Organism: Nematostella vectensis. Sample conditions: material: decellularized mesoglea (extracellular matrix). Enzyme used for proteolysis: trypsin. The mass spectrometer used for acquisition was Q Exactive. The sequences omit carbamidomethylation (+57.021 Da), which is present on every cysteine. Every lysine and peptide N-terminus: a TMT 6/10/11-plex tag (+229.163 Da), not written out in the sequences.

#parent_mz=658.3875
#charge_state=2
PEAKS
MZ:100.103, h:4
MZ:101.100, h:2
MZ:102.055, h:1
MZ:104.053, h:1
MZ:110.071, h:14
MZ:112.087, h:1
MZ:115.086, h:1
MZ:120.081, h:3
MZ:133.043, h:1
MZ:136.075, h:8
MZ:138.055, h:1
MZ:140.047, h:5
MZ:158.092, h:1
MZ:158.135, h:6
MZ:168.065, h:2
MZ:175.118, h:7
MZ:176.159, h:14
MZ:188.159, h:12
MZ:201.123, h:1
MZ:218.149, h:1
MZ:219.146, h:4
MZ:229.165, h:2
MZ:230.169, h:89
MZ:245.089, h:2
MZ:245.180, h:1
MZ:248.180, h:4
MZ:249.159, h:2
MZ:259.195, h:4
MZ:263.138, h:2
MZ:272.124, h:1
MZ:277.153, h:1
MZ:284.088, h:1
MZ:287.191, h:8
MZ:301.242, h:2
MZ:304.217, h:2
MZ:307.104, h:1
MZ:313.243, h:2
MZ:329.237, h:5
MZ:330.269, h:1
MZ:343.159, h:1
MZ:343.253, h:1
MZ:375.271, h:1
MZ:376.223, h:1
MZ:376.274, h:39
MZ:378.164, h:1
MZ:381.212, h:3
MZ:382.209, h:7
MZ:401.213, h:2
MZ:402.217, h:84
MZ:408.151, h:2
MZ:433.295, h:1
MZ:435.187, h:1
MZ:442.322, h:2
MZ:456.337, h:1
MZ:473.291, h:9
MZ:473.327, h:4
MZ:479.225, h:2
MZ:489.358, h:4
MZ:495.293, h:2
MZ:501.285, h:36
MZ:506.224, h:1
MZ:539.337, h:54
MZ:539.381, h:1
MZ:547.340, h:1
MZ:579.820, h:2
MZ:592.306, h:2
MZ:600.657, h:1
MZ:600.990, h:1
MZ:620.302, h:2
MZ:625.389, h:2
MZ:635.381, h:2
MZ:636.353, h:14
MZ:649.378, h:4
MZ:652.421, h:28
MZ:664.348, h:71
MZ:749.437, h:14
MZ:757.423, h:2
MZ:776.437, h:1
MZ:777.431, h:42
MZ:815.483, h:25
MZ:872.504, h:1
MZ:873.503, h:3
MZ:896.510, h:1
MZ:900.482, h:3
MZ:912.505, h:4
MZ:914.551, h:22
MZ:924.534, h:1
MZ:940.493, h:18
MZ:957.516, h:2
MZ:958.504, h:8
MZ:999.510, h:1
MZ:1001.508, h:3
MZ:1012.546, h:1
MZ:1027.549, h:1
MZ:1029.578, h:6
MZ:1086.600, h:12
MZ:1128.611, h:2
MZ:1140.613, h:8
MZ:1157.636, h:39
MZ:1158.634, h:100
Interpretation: GDVYIYK
Estimated probability: 99%
PTMs: only the fixed ones | Elemental formula: C57[13C]8H100N10[15N]2O16 | Calculated mass: 1314.7589 Da | Mass error: +1.1 ppm | Explained intensity: 63% | Bonds covered: 6 of 6 | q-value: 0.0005 | Taxon: Nematostella vectensis | Residues whose order the peaks leave open: none
Fragment matches:
m/z 136.075: Imm-Y
m/z 230.169: tag ion
m/z 249.159: int(YI-CO)
m/z 259.195: a1
m/z 263.138: int(VY)
m/z 277.153: int(YI)
m/z 287.191: b1
m/z 376.223: int(VYI)
m/z 376.274: y1
m/z 378.164: int(DVY)
m/z 402.217: b2
m/z 473.291: a3
m/z 501.285: b3
m/z 539.337: y2
m/z 636.353: a4
m/z 649.378: precursor-H2O 2+
m/z 652.421: y3
m/z 664.348: b4
m/z 749.437: a5
m/z 777.431: b5
m/z 815.483: y4
m/z 912.505: a6
m/z 914.551: y5
m/z 940.493: b6
m/z 1012.546: y6-NH3
m/z 1029.578: y6